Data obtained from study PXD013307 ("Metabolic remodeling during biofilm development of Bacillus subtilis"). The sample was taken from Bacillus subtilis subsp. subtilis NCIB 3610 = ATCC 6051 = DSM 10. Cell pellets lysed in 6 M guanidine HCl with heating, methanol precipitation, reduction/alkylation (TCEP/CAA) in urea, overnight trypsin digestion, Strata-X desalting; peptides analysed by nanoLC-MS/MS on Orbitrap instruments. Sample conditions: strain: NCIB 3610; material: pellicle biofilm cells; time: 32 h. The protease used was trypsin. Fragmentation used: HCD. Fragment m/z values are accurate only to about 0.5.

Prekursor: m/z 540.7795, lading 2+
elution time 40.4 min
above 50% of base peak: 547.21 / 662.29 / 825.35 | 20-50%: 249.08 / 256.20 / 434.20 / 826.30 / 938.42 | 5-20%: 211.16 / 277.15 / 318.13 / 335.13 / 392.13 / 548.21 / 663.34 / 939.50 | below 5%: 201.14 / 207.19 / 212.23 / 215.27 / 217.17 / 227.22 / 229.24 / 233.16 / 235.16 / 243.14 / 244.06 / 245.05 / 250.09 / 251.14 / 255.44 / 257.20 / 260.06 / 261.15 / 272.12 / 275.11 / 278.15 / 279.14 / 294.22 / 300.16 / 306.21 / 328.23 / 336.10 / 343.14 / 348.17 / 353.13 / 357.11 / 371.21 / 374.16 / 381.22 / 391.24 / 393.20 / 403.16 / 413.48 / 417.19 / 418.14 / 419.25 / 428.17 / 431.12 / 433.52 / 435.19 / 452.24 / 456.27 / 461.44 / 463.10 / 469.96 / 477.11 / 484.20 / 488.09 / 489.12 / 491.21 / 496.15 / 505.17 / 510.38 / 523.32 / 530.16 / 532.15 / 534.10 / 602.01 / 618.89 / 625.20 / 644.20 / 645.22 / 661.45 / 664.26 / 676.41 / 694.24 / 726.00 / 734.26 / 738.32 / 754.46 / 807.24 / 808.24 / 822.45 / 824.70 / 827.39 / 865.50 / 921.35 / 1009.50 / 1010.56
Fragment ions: y2 +C(+57.02)R = 335.13, y3 +V = 434.20, y4 +L = 547.21, y5 +D = 662.29, y6 +Y = 825.35, y7 +L = 938.42, y8 +A = 1009.50, b3 +AAL = 256.20, y2-NH3 = 318.13, y3-NH3 = 417.19, y4-NH3 = 530.16, y5-NH3 = 645.22, a4 = 391.24, y3-NH3 iso1 = 418.14, y3 iso1 = 435.19, y4 iso1 = 548.21, y5 iso1 = 663.34, y6 iso1 = 826.30, y7 iso1 = 939.50, y8 iso1 = 1010.56
Assignment: AALYDLVC(+57.02)R 99%
Modifications: carbamidomethylation on C8
Chemical formula: C47H77N13O14S
Calculated monoisotopic mass: 1079.5434 Da
Mass error: +1.0 ppm
Intensity explained: 68%
Bonds covered: 7 of 8
From protein: Dimodular nonribosomal peptide synthase (dhbF, P45745)
Taxon: Bacillus subtilis
Precursor neutral mass: 1079.544 Da
Order not fixed by the main ion series: C8-R9